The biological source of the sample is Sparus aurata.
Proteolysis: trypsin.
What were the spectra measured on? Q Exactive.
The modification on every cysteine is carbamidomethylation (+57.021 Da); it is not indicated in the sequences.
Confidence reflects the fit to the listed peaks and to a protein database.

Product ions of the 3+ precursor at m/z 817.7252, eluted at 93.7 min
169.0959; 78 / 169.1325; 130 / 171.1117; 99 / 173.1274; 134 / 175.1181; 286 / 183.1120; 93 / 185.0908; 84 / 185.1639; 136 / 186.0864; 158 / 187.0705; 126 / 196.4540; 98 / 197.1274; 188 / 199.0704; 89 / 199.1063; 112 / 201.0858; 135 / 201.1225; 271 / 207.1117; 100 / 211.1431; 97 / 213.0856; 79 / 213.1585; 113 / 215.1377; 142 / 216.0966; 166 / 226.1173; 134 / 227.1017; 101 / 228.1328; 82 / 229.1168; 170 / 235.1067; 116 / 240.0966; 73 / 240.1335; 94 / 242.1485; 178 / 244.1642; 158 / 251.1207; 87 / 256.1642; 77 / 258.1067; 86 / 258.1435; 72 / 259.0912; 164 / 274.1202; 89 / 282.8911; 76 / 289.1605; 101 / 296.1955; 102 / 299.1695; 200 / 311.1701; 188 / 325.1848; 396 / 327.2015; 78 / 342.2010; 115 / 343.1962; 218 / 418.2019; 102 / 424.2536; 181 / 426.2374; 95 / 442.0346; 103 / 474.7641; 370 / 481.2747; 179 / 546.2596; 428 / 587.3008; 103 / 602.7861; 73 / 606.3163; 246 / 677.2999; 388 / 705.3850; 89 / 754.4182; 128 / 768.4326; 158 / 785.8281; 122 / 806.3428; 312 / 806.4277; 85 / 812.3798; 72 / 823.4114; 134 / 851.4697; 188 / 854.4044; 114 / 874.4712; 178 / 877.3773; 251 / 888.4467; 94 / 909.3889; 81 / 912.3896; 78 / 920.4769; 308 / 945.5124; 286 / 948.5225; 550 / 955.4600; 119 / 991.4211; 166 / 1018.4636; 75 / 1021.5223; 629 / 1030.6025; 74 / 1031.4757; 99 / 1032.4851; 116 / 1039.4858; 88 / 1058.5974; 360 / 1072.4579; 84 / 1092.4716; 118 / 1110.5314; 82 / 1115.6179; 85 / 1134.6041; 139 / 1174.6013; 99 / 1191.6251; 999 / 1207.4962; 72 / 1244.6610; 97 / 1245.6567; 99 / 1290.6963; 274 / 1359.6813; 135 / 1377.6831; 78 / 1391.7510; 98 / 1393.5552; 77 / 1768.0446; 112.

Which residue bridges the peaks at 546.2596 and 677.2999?
The distance between the peaks is 131.0403, which fits the residue mass of methionine (M), 131.0405.

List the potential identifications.
AALAIRYDALGEDTNAEMGAENR [99%]

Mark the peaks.
175.1181 = y1; 289.1605 = y2; 418.2019 = y3; 546.2596 = y5; 677.2999 = y6; 806.3428 = y7; 877.3773 = y8; 991.4211 = y9; 1092.4716 = y10; 1207.4962 = y11; 1393.5552 = y13; 256.1642 = b3; 327.2015 = b4; 874.4712 = b8; 945.5124 = b9; 1058.5974 = b10; 1115.6179 = b11; 1244.6610 = b12; 1359.6813 = b13; 823.4114 = b16²⁺; 1030.6025 = a10; 240.0966 = int(GAE-H2O); 242.1485 = int(ALG); 258.1067 = int(GAE); 1245.6567 = b12 isotope

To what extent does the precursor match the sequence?
The calculated m/z is 817.7238, so the error is +1.7 ppm.

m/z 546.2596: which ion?
The peak at m/z 546.2596 belongs to y5, i.e. the last 5 residues (GAENR), charge 1+.

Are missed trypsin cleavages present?
The missed-cleavage count is 1, with no cut after R6.

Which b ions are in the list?
b3, b4, b8, b9, b10, b11, b12, b13 and b16.